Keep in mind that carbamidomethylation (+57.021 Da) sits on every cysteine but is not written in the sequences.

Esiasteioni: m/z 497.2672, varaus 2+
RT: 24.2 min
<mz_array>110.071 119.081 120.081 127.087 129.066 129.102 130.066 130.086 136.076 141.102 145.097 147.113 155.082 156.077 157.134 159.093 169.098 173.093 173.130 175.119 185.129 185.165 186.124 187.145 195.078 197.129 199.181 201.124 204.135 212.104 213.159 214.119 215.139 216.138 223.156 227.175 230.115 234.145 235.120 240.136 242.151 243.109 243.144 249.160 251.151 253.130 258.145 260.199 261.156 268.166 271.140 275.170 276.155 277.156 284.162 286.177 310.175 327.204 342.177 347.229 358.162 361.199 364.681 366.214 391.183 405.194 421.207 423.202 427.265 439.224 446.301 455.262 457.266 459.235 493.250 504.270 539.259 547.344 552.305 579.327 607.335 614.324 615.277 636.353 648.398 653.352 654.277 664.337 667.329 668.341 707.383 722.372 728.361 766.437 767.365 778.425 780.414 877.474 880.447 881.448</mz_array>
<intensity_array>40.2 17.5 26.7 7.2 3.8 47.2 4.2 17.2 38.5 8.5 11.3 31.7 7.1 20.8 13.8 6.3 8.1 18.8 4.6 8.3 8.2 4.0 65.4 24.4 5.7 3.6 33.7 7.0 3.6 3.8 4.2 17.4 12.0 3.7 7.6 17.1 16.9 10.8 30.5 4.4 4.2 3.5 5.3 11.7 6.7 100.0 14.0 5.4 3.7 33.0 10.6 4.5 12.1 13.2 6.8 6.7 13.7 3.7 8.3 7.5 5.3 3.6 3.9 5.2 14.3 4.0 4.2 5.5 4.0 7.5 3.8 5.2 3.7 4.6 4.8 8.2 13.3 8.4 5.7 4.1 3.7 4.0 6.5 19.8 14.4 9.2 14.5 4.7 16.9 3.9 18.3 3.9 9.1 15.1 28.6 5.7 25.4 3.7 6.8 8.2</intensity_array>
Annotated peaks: 147.113 is y1 +K; 276.155 is y2 +E; 391.183 is y3 +D; 504.270 is y4 +I; 667.329 is y5 +Y; 780.414 is y6 +L; 214.119 is b2 +NV; 327.204 is b3 +L; 129.102 is y1-H2O; 130.086 is y1-NH3; 258.145 is y2-H2O; 310.175 is b3-NH3; 186.124 is a2; 358.162 is int. IDE; 136.076 is immonium Y
Top hit: NVLYIDEK - 99%
Elemental formula: C45H72N10O15
Monoisotopic mass: 992.5179 Da
Share of listed intensity explained: 27%
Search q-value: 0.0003
Stretches of unproven order: N1-V2

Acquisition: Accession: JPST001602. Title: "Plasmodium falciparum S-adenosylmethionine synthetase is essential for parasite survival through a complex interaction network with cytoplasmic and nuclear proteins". Protease: trypsin. The peptide ions were fragmented by HCD.